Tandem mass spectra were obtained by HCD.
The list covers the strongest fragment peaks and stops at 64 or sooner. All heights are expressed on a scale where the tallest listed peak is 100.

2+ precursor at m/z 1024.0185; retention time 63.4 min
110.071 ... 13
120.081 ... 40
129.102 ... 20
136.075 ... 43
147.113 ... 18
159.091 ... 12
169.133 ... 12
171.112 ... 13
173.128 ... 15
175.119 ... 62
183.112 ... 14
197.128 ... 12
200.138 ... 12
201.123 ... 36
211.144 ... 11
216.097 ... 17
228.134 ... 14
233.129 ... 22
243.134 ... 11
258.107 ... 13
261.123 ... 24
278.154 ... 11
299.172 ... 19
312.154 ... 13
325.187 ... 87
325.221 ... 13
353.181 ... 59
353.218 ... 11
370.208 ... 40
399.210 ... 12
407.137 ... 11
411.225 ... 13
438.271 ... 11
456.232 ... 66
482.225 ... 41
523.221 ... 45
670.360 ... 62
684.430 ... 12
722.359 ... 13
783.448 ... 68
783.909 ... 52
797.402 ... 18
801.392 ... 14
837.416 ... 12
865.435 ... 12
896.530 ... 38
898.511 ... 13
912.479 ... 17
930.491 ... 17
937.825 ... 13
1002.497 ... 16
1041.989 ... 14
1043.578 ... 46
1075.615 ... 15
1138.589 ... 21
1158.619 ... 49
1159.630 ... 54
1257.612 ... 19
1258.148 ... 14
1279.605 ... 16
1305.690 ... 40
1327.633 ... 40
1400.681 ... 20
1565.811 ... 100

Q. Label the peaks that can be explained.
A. 1565.81 [y13] | 325.19 [a4] | 783.45 [y7] | 456.23 [y4] | 175.12 [y1] | 670.36 [y6] | 353.18 [b4] | 1159.63 [y10 13C] | 1158.62 [y10] | 523.22 [internal-PYFD] | 136.08 [immonium Y] | 482.23 [b5] | 120.08 [immonium F] | 1305.69 [y11] | 896.53 [y8] | 261.12 [internal-PY] | 233.13 [internal-PY-CO] | 171.11 [internal-GL] | 110.07 [immonium H] | 399.21 [y3] | 243.13 [internal-LE]

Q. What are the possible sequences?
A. [Gln->pyro-Glu]-QAGLEPYFDFIITIGHSR - 99%

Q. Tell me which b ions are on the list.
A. b4 and b5.

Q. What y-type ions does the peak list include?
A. y1, y3, y4, y6, y7, y8, y10, y11 and y13.

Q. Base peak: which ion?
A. m/z 1565.811 represents y13, namely the last 13 residues (PYFDFIITIGHSR), charge 1+.

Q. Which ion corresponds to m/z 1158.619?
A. The m/z 1158.619 peak is y10, meaning the last 10 residues (DFIITIGHSR), charge 1+.